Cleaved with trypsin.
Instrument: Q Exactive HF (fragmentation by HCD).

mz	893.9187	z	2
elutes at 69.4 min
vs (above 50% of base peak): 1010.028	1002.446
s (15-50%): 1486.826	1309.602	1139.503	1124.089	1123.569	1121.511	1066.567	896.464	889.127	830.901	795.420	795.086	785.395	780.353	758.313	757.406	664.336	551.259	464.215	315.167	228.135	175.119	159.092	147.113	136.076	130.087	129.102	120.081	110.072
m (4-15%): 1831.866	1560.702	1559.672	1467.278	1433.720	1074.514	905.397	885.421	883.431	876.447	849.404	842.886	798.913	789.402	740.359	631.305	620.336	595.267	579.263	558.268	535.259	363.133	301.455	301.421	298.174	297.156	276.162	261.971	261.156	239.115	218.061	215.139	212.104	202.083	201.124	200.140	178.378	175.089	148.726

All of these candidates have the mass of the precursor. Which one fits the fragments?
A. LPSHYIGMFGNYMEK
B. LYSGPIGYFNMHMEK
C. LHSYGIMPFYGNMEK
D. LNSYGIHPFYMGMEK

Answer: D

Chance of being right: 0.99
Interpreted peaks:
| m/z | ion |
|---|---|
| 147.113 | y1 |
| 464.215 | y4 |
| 595.267 | y5 |
| 758.313 | y6 |
| 905.397 | y7 |
| 1002.446 | y8 |
| 1139.503 | y9 |
| 1309.602 | y11 |
| 1559.672 | y13 |
| 780.353 | y13 2+ |
| 228.135 | b2 |
| 315.167 | b3 |
| 535.259 | b5 |
| 785.395 | b7 |
| 129.102 | y1-H2O |
| 130.087 | y1-NH3 |
| 1121.511 | y9-H2O |
| 297.156 | b3-H2O |
| 631.305 | b6-NH3 |
| 200.140 | a2 |
| 885.421 | precursor-NH3 2+ |
| 202.083 | int. NS |
| 110.072 | H immonium |
| 120.081 | F immonium |
| 136.076 | Y immonium |